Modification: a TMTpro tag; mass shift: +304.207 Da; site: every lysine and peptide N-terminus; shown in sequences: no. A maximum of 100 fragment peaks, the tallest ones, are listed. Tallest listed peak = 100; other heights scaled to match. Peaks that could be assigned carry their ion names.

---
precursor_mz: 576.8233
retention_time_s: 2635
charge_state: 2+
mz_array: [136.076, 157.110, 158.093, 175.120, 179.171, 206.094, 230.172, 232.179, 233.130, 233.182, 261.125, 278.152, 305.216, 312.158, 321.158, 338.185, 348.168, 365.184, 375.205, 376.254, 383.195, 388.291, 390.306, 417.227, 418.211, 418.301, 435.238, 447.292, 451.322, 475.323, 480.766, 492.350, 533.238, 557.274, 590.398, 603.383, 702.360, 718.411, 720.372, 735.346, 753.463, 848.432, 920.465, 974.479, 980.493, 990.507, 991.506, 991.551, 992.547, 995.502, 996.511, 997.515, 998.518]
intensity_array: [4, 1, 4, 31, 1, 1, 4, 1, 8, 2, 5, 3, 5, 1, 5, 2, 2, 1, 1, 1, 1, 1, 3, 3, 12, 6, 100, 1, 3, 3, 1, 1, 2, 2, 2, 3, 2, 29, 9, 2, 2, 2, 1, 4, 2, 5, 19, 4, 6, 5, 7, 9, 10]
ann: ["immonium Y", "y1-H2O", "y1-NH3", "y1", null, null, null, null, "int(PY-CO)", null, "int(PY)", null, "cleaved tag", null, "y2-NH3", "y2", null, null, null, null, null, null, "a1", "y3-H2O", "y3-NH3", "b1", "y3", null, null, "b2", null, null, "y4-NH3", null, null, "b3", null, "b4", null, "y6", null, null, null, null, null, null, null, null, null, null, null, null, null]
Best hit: LGQDPYR (prob. 0.99)
Mods: only the fixed ones; Chemical formula: C45[13C]7H82N12[15N]2O15; Calculated monoisotopic mass: 1151.6260 Da; Error: +5.3 ppm; Intensity explained: 66%; Protein match: Protein SON (Son, Q9QX47); Location: 939-945

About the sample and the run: The sample was sourced from Mus musculus. The study examines how protein solubility in mouse cerebellum changes with age, profiling soluble and insoluble (insolubilome) tissue fractions. Samples were pooled in one 18-plex TMT set, and each run is one basic pH reverse phase fraction of that pooled mix. The sample: run type: fraction series; material: cerebellum; fraction: 64. The protease here was trypsin. Data were collected with HCD fragmentation on Orbitrap Exploris 480.